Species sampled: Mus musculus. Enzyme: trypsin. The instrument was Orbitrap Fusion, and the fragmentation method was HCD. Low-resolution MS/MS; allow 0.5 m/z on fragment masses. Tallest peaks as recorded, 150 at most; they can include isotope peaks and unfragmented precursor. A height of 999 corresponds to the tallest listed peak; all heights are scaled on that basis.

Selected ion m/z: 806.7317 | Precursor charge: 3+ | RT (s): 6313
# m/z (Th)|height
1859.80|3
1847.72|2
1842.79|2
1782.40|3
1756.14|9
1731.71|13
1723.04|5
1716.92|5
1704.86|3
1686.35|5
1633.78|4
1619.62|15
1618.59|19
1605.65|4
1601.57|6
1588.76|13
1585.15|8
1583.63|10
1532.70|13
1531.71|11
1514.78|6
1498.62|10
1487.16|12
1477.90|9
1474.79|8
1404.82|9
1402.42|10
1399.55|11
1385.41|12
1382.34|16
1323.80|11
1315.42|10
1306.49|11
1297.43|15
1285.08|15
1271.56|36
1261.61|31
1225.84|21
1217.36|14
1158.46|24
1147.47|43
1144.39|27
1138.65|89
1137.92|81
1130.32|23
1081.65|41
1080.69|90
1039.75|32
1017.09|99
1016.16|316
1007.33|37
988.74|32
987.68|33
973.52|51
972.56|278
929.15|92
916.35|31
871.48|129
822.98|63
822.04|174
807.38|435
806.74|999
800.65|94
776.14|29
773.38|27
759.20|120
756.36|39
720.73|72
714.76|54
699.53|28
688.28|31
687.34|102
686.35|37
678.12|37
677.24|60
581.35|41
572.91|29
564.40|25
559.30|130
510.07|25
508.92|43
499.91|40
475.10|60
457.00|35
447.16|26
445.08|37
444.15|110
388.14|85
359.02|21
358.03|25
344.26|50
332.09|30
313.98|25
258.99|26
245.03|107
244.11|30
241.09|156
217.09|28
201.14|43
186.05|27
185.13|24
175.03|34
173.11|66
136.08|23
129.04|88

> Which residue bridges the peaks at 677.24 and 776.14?
The gap equals 98.90 and corresponds to valine (V), which has a residue mass of 99.07.

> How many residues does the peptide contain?
21 residues.

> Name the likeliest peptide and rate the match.
[Acetyl]-TDESSDVPRELMESIKDVIGR - 0.99

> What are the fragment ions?
175.03	y1
173.11	y3²⁺
444.15	y4
559.30	y5
687.34	y6
344.26	y6²⁺
508.92	y9²⁺
1147.47	y10
773.38	y13²⁺
822.04	y14²⁺
871.48	y15²⁺
581.35	y15³⁺
929.15	y16²⁺
972.56	y17²⁺
1016.16	y18²⁺
1080.69	y19²⁺
720.73	y19³⁺
1137.92	y20²⁺
759.20	y20³⁺
258.99	b2
388.14	b3
475.10	b4
677.24	b6
776.14	b7
1158.46	b10
1271.56	b11
1531.71	b13
1618.59	b14
1731.71	b15
1859.80	b16
241.09	b2-H2O
447.16	a4
445.08	y4 M+1
688.28	y6 M+1
1532.70	b13 M+1
1619.62	b14 M+1

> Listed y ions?
y1, y3, y4, y5, y6, y9, y10, y13, y14, y15, y16, y17, y18, y19 and y20.